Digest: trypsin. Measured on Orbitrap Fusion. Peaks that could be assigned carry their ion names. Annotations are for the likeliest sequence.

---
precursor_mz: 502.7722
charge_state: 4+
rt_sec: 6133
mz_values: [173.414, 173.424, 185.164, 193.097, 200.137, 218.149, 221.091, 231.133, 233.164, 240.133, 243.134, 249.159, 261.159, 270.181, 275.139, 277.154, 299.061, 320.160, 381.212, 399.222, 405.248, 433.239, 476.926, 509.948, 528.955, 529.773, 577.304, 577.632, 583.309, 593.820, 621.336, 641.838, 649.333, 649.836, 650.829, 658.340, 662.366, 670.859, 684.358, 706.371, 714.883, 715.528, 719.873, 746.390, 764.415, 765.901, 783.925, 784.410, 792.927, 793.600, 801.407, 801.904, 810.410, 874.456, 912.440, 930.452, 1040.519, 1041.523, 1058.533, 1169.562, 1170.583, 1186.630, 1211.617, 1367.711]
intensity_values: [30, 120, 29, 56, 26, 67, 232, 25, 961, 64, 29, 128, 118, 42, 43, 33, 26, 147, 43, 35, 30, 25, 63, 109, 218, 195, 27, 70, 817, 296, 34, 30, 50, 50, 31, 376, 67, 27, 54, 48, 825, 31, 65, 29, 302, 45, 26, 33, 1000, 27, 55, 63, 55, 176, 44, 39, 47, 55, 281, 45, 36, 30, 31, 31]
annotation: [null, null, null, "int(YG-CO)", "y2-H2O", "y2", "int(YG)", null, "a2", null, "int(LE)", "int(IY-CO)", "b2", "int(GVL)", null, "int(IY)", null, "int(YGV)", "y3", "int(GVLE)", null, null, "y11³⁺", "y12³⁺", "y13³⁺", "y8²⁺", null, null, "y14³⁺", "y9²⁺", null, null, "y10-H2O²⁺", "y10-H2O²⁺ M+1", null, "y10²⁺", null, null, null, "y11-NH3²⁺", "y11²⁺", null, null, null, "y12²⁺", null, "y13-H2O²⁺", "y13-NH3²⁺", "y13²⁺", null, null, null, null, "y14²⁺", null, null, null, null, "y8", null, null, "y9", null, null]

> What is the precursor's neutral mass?
2007.060 Da, calculated as (m/z − 1.00728) × 4.

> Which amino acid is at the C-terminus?
Lysine, symbol K.

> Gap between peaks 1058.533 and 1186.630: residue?
Spacing 128.097 -> lysine (K), residue mass 128.095.

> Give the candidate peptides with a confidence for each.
{"FIYGVLEKPFRNYYAK": "99%"}

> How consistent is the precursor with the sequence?
Computed m/z 502.7727, giving -1.1 ppm error.

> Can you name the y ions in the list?
y2, y3, y8, y9, y10, y11, y12, y13 and y14.

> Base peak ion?
It is y13²⁺ at m/z 792.927: the last 13 residues (GVLEKPFRNYYAK), charge 2+.

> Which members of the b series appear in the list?
b2.